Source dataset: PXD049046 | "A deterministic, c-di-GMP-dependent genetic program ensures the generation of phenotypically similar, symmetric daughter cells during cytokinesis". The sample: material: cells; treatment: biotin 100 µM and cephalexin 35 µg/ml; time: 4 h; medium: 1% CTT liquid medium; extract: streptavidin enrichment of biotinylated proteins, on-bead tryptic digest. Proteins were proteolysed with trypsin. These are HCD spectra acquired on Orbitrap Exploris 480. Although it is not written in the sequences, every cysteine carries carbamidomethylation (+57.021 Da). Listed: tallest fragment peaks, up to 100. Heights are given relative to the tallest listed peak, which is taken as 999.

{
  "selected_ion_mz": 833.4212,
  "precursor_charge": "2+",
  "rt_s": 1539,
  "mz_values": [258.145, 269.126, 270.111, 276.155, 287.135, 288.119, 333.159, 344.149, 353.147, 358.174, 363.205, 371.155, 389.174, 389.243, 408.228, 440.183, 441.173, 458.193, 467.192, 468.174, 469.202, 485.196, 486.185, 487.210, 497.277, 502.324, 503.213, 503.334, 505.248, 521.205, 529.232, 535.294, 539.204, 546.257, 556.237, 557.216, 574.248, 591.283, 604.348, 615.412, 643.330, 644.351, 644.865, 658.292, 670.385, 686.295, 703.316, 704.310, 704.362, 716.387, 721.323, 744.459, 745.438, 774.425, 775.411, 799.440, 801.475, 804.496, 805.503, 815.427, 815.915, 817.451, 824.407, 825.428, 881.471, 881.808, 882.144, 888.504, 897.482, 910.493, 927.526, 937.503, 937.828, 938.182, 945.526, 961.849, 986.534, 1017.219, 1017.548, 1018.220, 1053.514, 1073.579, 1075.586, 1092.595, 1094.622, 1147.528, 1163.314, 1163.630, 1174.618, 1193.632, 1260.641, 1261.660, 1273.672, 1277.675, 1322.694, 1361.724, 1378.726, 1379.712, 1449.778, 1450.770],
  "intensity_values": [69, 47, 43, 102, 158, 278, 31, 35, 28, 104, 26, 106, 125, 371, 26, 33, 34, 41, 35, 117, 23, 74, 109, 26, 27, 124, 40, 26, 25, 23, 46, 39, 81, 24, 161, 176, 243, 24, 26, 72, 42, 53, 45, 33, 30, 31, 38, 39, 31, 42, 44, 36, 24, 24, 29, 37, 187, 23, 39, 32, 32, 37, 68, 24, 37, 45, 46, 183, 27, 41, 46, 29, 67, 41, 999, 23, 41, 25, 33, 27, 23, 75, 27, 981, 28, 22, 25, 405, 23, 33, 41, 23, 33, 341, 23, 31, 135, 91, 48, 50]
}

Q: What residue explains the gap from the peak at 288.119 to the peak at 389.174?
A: The gap equals 101.055 and corresponds to threonine (T), which has a residue mass of 101.048.

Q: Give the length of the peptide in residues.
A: The peptide has 16 residues.

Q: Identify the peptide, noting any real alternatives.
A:
  SEATNAFGSGELILEK | near certain

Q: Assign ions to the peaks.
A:
mz,ion
258.15,y(2)-H2O
269.13,int ATN-H2O
270.11,b(3)-H2O
276.16,y(2)
287.14,int ATN
288.12,b(3)
333.16,int NAF
358.17,int ATNA
371.16,b(4)-H2O
389.17,b(4)
389.24,y(3)
485.20,b(5)-H2O
486.19,b(5)-NH3
502.32,y(4)
503.21,b(5)
546.26,a(6)
556.24,b(6)-H2O
557.22,b(6)-NH3
574.25,b(6)
615.41,y(5)
703.32,b(7)-H2O
716.39,y(14)-H2O++
721.32,b(7)
744.46,y(6)
801.48,y(7)
824.41,precursor-H2O++
888.50,y(8)
927.53,y(9)-H2O
945.53,y(9)
1075.59,y(10)-NH3
1092.60,y(10)
1163.63,y(11)
1260.64,y(12)-NH3
1277.68,y(12)
1378.73,y(13)
1449.78,y(14)
1450.77,y(14) isotope

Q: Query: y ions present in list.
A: y2, y3, y4, y5, y6, y7, y8, y9, y10, y11, y12, y13 and y14.

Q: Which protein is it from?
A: Acetyl-CoA carboxylase biotin carboxylase subunit (HNV28_20090, A0A7Y4IK57), residues 188 to 203; number of other genes with the same peptide: 2.

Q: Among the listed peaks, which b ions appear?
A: b3, b4, b5, b6 and b7.

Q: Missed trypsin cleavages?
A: It has none.